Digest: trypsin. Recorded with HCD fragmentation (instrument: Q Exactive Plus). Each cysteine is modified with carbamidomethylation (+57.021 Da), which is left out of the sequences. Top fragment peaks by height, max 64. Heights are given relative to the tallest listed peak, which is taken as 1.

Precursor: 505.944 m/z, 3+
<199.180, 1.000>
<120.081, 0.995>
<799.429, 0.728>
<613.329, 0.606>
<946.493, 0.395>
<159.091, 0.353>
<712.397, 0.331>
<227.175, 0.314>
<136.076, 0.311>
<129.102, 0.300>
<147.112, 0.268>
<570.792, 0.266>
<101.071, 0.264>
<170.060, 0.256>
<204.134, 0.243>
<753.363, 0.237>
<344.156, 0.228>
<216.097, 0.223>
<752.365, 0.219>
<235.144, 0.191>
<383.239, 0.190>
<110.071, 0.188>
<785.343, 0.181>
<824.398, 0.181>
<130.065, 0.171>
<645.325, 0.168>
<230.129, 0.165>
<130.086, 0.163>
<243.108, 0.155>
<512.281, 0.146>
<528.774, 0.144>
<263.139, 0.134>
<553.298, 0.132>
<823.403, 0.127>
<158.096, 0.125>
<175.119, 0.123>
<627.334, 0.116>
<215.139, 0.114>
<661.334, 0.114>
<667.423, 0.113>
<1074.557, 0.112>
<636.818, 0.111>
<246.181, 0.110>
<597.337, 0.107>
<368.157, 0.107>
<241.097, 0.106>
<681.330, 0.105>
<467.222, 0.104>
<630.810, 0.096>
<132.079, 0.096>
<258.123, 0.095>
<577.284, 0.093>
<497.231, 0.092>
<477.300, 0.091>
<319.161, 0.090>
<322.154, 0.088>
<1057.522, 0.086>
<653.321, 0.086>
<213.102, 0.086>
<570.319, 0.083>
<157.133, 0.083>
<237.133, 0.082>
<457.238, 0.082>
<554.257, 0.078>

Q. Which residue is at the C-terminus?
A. Lysine, K.

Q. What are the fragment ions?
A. 147.11 y_1 +K; 246.18 y_2 +V; 383.24 y_3 +H; 512.28 y_4 +E; 613.33 y_5 +T; 712.40 y_6 +V; 799.43 y_7 +S; 946.49 y_8 +F; 1074.56 y_9 +Q; 645.33 y_11^2 +TN; 227.18 b_2 +IL; 570.32 b_5 +TNQ; 129.10 y_1-18; 130.09 y_1-17; 1057.52 y_9-17; 528.77 y_9-18^2; 636.82 y_11-17^2; 553.30 b_5-17; 199.18 a_2; 215.14 int. LT; 216.10 int. TN; 237.13 int. HV; 243.11 int. NQ; 344.16 int. TNQ; 368.16 int. TEH; 457.24 int. LTNQ; 467.22 int. VTEH; 101.07 immonium Q; 110.07 immonium H; 120.08 immonium F

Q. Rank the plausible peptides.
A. ILTNQFSVTEHVK
Chance of being right: 0.99

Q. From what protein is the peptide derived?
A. Endoplasmic reticulum vesicle transporter C-terminal domain-containing protein (AXG93_2018s1530, A0A176WFT5), residues 299 to 311.